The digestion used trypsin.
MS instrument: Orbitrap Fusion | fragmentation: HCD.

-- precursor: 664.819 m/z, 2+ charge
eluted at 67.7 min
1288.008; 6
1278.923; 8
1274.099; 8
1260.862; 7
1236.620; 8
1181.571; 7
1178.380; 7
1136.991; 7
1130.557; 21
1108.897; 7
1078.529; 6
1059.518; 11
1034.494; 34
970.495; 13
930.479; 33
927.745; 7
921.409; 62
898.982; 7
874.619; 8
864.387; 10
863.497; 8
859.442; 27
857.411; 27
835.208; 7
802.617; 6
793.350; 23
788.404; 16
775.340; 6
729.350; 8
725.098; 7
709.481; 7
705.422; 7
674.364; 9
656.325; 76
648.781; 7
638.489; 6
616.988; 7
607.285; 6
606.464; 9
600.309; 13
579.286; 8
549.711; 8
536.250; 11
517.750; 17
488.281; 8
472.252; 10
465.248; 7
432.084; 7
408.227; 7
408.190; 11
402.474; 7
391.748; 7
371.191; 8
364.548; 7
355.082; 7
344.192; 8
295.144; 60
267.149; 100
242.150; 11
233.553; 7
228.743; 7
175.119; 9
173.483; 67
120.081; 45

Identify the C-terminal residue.
Lysine (K).

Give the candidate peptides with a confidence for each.
FFLGAEGAGANM[+15.9949]K
Est. probability: 0.99

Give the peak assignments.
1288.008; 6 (n/a)
1278.923; 8 (n/a)
1274.099; 8 (n/a)
1260.862; 7 (n/a)
1236.620; 8 (n/a)
1181.571; 7 (y12)
1178.380; 7 (n/a)
1136.991; 7 (n/a)
1130.557; 21 (n/a)
1108.897; 7 (n/a)
1078.529; 6 (n/a)
1059.518; 11 (n/a)
1034.494; 34 (y11)
970.495; 13 (y11-CH4SO)
930.479; 33 (n/a)
927.745; 7 (n/a)
921.409; 62 (y10)
898.982; 7 (n/a)
874.619; 8 (n/a)
864.387; 10 (y9)
863.497; 8 (n/a)
859.442; 27 (n/a)
857.411; 27 (y10-CH4SO)
835.208; 7 (n/a)
802.617; 6 (n/a)
793.350; 23 (y8)
788.404; 16 (n/a)
775.340; 6 (y8-H2O)
729.350; 8 (y8-CH4SO)
725.098; 7 (n/a)
709.481; 7 (n/a)
705.422; 7 (n/a)
674.364; 9 (n/a)
656.325; 76 (n/a)
648.781; 7 (n/a)
638.489; 6 (n/a)
616.988; 7 (n/a)
607.285; 6 (y6)
606.464; 9 (n/a)
600.309; 13 (y7-CH4SO)
579.286; 8 (n/a)
549.711; 8 (n/a)
536.250; 11 (y5)
517.750; 17 (y11++)
488.281; 8 (n/a)
472.252; 10 (y5-CH4SO)
465.248; 7 (b4)
432.084; 7 (n/a)
408.227; 7 (b3)
408.190; 11 (y3)
402.474; 7 (n/a)
391.748; 7 (n/a)
371.191; 8 (internal-LGAE)
364.548; 7 (n/a)
355.082; 7 (n/a)
344.192; 8 (y3-CH4SO)
295.144; 60 (b2)
267.149; 100 (a2)
242.150; 11 (internal-LGA)
233.553; 7 (n/a)
228.743; 7 (n/a)
175.119; 9 (n/a)
173.483; 67 (n/a)
120.081; 45 (immonium F)
Probably co-isolated: QAAEAANWEALR [z=2] - 175.12 is y1 | 488.28 is y4 | 674.36 is y5 | 788.40 is y6 | 859.44 is y7 | 930.48 is y8 | 1059.52 is y9 | 1130.56 is y10